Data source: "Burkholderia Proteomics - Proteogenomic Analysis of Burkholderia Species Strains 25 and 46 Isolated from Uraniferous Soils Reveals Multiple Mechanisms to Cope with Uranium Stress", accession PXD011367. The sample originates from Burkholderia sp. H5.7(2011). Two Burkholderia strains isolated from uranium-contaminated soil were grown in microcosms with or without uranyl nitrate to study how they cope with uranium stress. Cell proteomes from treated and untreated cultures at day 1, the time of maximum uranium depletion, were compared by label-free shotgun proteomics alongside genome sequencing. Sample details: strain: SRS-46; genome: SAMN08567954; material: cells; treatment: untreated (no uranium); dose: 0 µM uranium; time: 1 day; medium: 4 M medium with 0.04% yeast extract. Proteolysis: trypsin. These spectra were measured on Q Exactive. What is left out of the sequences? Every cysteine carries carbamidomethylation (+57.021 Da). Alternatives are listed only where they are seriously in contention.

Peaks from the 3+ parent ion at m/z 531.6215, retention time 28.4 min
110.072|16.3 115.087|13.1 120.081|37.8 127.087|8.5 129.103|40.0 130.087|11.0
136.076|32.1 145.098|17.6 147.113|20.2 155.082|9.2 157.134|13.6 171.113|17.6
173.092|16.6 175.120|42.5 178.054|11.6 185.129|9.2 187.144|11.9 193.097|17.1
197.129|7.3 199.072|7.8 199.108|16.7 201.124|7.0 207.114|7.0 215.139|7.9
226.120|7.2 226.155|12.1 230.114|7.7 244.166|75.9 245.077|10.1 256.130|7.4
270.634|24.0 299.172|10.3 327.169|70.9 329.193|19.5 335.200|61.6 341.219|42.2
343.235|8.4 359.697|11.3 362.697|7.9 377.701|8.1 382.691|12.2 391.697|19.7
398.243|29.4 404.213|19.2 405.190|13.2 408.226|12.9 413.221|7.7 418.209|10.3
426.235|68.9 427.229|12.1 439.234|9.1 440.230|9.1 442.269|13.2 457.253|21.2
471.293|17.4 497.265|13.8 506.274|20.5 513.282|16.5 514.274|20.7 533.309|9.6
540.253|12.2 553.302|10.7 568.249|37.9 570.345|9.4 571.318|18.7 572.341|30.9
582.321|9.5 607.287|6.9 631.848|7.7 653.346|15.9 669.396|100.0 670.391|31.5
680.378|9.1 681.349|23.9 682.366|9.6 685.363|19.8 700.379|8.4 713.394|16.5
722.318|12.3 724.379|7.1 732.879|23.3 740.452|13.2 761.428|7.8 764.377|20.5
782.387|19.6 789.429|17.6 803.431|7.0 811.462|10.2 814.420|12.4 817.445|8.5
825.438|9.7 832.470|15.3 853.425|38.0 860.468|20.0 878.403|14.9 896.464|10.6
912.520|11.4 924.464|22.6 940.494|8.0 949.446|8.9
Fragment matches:
mz,ion
129.103,y1-H2O
130.087,y1-NH3
136.076,Imm-Y
147.113,y1
226.155,y2-H2O
230.114,TGA internal
244.166,y2
256.130,PTG internal
327.169,APTG internal
335.200,y7^2+
343.235,y3
382.691,b6-H2O^2+
391.697,b6^2+
405.190,b3
418.209,b7-H2O^2+
426.235,PTGAV internal
471.293,y5
572.341,y6
669.396,y7
764.377,b6-H2O
782.387,b6
789.429,b7-CH4SO
811.462,y9
853.425,b7
860.468,b8-CH4SO
896.464,a8
912.520,y10
924.464,b8
Possible identities:
1) TRM(+15.99)YITAAPTGAVPK - 99%
PTMs: oxidation on M3
Error: +2.2 ppm
Explained intensity: 43%
Bond coverage: 10 of 14
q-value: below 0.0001
Precursor neutral mass: 1591.843 Da
Residues whose order the peaks leave open: T1-M3, Y4-I5, G11-A12